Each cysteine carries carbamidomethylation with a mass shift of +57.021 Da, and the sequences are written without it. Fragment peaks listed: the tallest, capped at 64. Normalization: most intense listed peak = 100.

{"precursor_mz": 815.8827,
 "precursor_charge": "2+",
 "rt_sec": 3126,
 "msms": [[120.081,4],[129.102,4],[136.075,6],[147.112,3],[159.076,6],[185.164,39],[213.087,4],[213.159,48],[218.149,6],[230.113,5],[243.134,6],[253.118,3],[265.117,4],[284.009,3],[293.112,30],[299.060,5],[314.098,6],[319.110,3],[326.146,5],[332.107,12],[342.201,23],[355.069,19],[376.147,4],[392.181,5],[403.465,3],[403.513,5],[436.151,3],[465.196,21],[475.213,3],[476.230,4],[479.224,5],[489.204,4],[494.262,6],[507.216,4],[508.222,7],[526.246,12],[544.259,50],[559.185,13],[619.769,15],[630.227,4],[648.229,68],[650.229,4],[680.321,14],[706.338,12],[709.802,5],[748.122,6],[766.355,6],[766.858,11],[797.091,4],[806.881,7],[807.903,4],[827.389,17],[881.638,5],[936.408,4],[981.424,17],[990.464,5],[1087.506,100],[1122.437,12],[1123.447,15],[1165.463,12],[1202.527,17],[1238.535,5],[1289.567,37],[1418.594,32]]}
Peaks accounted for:
y(1) +K	147.112
y(2) +A	218.149
y(4) +EE	476.230
y(6) +GF	680.321
y(7) +F	827.389
y(8) +Y	990.464
y(9) +P	1087.506
y(10) +D	1202.527
y(11) +S	1289.567
y(12) +E	1418.594
y(12)++	709.802
y(13)++ +L	766.355
b(2) +VL	213.159
b(3) +E	342.201
b(5) +SD	544.259
y(1)-H2O	129.102
b(5)-H2O	526.246
a(2)	185.164
precursor-H2O++	806.881
internal-DP	213.087
internal-LE	243.134
internal-ESD-H2O	314.098
internal-ESD	332.107
internal-DPY	376.147
imm(F)	120.081
imm(Y)	136.075
y(13)++ M+1	766.858
Proposed peptides:
1. VLESDPYFGFEEAK: 0.99
Modifications: none
Formula: C76H107N15O25
Theoretical neutral mass: 1629.7563 Da
Mass error: -3.3 ppm
Matched intensity: 58%
Bond coverage: 11 of 13
Organism: Homo sapiens
Stretches of unproven order: G9-F10

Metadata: Sample organism: Homo sapiens. The peptide ions were fragmented by HCD.